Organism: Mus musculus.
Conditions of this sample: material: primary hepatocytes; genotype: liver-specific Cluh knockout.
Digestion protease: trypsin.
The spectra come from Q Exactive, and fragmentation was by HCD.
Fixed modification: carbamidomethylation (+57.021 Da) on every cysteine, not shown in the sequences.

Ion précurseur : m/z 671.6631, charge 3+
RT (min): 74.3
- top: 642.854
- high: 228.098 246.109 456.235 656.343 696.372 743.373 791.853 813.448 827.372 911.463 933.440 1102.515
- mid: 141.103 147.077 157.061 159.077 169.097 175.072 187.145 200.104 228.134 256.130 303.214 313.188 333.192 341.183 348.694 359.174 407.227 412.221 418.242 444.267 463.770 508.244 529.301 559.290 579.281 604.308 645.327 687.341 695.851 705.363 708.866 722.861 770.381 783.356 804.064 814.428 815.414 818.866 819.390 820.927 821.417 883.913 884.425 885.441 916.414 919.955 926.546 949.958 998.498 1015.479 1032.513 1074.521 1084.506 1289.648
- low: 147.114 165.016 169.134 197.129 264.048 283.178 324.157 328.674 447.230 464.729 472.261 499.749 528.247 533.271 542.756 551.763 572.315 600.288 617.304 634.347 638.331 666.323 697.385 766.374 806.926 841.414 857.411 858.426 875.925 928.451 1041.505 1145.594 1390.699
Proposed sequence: SSAGLREGQESPASPPEWK
Probability: 99%
Elemental formula: C86H133N25O31; Mass error: +3.7 ppm; Protein match: Dimethylglycine dehydrogenase, mitochondrial (Dmgdh, Q9DBT9); Residues: 22-40; Measured neutral mass: 2011.967 Da; Residues the ladder does not order: G4-R6, E7-E10, P16-E17
Peak assignments: y1 = 147.11; y2 = 333.19; y4 = 559.29; y5 = 656.34; y5²⁺ = 328.67; y6 = 743.37; y8 = 911.46; y8²⁺ = 456.24; y9 = 998.50; y9²⁺ = 499.75; y17²⁺ = 919.96; b2 = 175.07; b3 = 246.11; b6 = 572.32; b10 = 1015.48; b10²⁺ = 508.24; b11 = 1102.52; b11²⁺ = 551.76; b12²⁺ = 600.29; y5-H2O = 638.33; y8-H2O²⁺ = 447.23; y16-NH3²⁺ = 875.93; b2-H2O = 157.06; b3-H2O = 228.10; b11-H2O = 1084.51; b11-H2O²⁺ = 542.76; a2 = 147.08; a11 = 1074.52; int SPA = 256.13; int PPE = 324.16; int PASPPE = 579.28